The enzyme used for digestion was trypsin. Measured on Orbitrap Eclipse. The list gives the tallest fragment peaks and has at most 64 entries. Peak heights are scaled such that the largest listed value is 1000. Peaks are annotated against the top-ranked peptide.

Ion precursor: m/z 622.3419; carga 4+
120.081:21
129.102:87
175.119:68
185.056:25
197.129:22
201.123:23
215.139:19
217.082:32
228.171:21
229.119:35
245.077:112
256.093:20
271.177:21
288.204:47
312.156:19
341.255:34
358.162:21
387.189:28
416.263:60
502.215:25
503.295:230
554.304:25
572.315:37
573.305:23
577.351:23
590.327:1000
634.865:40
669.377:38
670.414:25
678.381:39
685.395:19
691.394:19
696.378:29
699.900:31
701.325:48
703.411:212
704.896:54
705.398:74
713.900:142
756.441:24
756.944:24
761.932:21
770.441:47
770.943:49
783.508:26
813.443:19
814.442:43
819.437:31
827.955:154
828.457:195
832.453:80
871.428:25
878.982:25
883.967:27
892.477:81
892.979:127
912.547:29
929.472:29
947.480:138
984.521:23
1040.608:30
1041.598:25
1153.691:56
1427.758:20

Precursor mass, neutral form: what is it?
First m/z − 1.00728, then × 4: 2485.338 Da.

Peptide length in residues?
Residues: 22.

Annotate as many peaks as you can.
y1 (175.119), LS internal (201.123), DE-28 internal (217.082), b2 (228.171), LN[Deamidated] internal (229.119), DE internal (245.077), y2-17 (271.177), y2 (288.204), b3 (341.255), IDE internal (358.162), LN[Deamidated]SA internal (387.189), y3 (416.263), y4 (503.295), y5-18 (572.315), y5-17 (573.305), b10^2 (577.351), y5 (590.327), b11^2 (634.865), b12-18^2 (669.377), b12^2 (678.381), y6-18 (685.395), y6 (703.411), b13-18^2 (704.896), b13-18^2+i (705.398), b13^2 (713.900), b14-17^2 (761.932), b14^2 (770.441), b14^2+i (770.943), b7 (783.508), y7-18 (814.442), b15-17^2 (819.437), b15^2 (827.955), b15^2+i (828.457), y7 (832.453), b16-17^2 (883.967), b16^2 (892.477), b16^2+i (892.979), b8 (912.547), y8-18 (929.472), y8 (947.480), b9 (1040.608), b10 (1153.691)

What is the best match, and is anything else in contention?
KVLSNKIEQLN[Deamidated]SAIDEISSQLR
Confidence: 0.98

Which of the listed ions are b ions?
b2, b3, b7, b8, b9, b10, b11, b12, b13, b14, b15 and b16.

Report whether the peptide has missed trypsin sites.
The sequence shows 2: after K1 and K6.

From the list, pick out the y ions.
y1, y2, y3, y4, y5, y6, y7 and y8.